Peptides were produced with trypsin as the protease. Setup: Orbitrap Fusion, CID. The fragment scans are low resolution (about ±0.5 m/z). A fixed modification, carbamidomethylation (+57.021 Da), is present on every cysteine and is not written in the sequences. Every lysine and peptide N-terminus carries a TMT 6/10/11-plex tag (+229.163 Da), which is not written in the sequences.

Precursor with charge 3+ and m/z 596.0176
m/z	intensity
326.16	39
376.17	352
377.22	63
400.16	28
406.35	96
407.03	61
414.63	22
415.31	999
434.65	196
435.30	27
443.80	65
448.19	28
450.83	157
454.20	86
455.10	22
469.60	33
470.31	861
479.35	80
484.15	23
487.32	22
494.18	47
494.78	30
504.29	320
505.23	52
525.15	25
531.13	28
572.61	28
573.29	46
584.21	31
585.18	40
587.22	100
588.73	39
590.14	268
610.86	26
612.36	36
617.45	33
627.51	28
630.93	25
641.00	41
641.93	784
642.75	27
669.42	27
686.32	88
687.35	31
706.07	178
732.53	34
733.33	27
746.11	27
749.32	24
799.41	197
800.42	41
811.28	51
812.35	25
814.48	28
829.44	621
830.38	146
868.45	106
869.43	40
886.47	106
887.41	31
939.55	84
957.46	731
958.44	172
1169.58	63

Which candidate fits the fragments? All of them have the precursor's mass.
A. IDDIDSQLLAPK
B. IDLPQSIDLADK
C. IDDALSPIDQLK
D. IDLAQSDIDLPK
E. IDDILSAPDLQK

E: IDDILSAPDLQK.

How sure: 99%
Peak identities:
y1: 376.17
y1 13C: 377.22
y5^2: 415.31
b6-H2O^2: 434.65
b6^2: 443.80
y6^2: 450.83
b7-H2O^2: 470.31
b7^2: 479.35
y7^2: 494.18
y2: 504.29
y2 13C: 505.23
b3: 573.29
parent-H2O^3: 590.14
y3: 617.45
b10^2: 641.93
b4: 686.32
b4 13C: 687.35
b11^2: 706.07
y4: 732.53
b5: 799.41
b5 13C: 800.42
y5: 829.44
y5 13C: 830.38
b6-H2O: 868.45
b6-H2O 13C: 869.43
b6: 886.47
b6 13C: 887.41
b7-H2O: 939.55
b7: 957.46
b7 13C: 958.44
b9: 1169.58